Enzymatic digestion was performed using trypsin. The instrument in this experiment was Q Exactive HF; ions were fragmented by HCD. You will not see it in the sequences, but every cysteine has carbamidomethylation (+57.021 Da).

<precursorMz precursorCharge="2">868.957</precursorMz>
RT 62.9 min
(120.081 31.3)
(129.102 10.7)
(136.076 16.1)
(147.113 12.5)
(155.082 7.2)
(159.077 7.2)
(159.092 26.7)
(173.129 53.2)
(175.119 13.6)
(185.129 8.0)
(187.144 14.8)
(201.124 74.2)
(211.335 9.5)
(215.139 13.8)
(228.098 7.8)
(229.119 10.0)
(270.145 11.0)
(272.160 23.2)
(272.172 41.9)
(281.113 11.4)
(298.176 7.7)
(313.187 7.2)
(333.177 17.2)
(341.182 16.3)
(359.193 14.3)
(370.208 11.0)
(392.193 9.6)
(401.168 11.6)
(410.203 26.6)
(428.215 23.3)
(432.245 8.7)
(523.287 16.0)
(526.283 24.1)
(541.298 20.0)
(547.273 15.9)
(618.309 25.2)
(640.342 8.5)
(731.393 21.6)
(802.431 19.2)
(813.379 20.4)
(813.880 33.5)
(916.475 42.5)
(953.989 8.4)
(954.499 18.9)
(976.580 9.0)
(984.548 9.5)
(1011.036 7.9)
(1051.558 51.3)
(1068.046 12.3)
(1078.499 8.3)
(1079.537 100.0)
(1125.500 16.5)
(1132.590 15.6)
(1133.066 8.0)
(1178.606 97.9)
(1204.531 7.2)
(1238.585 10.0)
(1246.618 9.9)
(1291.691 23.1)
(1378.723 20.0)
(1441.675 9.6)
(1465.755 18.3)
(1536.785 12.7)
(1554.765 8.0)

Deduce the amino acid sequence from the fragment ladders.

The precursor's neutral mass is 1735.899 Da, given m/z 868.957 and charge 2+.

Start at 19.018 (water plus a proton) and follow the y series from the C-terminus:
y1 147.113: +128.095 = K
y? 333.177: +186.064 = possibly W, or A + D, or E + G
y? 432.245: +99.068 = V
y? 547.273: +115.028 = a mass that would fit D
y? 618.309: +71.036 = A
y? 731.393: +113.084 = L/I
y? 802.431: +71.038 = A
y? 916.475: +114.044 = N
y? 1079.537: +163.062 = Y
y? 1178.606: +99.069 = V
y? 1291.691: +113.085 = L/I
y? 1378.723: +87.032 = S
y? 1465.755: +87.032 = S
y? 1536.785: +71.030 = A
What remains between the final y ion and the whole peptide (MH+)? 200.12 = possibly L/I + S, or T + V

Reading the b ions from the N-terminus, with a proton (1.007) as the start:
b2 201.124: +200.117 = possibly L/I + S, or T + V
b3 272.160: +71.036 = A
b4 359.193: +87.033 = S

These steps get as far as (200.117 Da)ASSLVYNALA(115.028 Da)V(186.064 Da)K, leaving the gaps open. L = Leu or Ile.

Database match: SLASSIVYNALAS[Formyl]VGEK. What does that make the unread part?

200.117 Da is SL, whose residues add up to 200.116.
115.028 Da is S[Formyl], whose residues add up to 115.027.
186.064 Da is GE, whose residues add up to 186.064.
Total: 1735.899 Da calculated, 1735.899 Da from the precursor.

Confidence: good
Ion assignments: y(1) at 147.113, y(3) at 333.177, y(4) at 432.245, y(5) at 547.273, y(6) at 618.309, y(7) at 731.393, y(8) at 802.431, y(9) at 916.475, y(10) at 1079.537, y(11) at 1178.606, y(12) at 1291.691, y(13) at 1378.723, y(14) at 1465.755, y(15) at 1536.785, b(2) at 201.124, b(3) at 272.160, b(4) at 359.193, y(1)-18 at 129.102, b(4)-18 at 341.182, b(5)-18 at 428.215, b(6)-18 at 541.298, a(2) at 173.129, AS internal at 159.077, LA internal at 185.129, NALA internal at 370.208, S[Formyl]VGE internal at 401.168, imm Y at 136.076